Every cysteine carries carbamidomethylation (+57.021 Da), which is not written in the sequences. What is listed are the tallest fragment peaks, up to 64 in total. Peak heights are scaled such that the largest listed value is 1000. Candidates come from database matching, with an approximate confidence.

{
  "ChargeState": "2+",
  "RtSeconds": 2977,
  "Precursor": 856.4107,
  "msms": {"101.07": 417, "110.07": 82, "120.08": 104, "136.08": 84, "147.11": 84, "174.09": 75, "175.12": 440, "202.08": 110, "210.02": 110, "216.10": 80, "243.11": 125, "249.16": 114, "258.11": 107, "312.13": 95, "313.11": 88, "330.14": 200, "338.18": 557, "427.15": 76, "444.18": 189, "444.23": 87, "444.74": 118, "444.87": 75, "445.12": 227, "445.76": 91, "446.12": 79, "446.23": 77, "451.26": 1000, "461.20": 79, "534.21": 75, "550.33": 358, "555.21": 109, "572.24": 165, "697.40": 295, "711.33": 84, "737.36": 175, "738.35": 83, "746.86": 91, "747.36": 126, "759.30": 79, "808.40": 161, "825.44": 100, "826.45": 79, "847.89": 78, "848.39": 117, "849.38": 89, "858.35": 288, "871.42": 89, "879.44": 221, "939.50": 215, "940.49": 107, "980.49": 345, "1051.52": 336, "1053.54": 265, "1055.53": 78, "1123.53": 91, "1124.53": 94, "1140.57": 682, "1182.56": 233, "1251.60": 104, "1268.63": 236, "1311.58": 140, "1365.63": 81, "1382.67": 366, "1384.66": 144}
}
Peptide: NSQNQSNNQFVLYR, probability 0.99
Modified residues: none
Calculated monoisotopic mass: 1710.8074 Da
Explained intensity: 61%
Cleavages seen: 11 of 13
From protein: Kininogen-1 (KNG1, P01042)
Observed mass: 1710.807 Da
Specificity: one end was not made by the enzyme
Order not shown by the fragments: N1-S2, N8-Q9
Peak annotations: 101.07 immonium Q, 120.08 immonium F, 136.08 immonium Y, 174.09 a2, 175.12 y1, 202.08 b2, 216.10 int SQ, 243.11 int QN, 312.13 b3-H2O, 313.11 b3-NH3, 330.14 b3, 338.18 y2, 427.15 b4-NH3, 444.18 b4, 451.26 y3, 550.33 y4, 555.21 b5-NH3, 572.24 b5, 697.40 y5, 746.86 y12-H2O^2, 747.36 y12-NH3^2, 847.89 p-NH3^2, 848.39 p-NH3^2 isotope, 939.50 y7, 1053.54 y8, 1140.57 y9, 1251.60 y10-NH3, 1268.63 y10, 1365.63 y11-NH3, 1382.67 y11

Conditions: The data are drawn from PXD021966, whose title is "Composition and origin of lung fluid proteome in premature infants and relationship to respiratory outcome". Sample from Homo sapiens. Proteolysis: trypsin. Fragmentation by HCD; spectra measured on Q Exactive.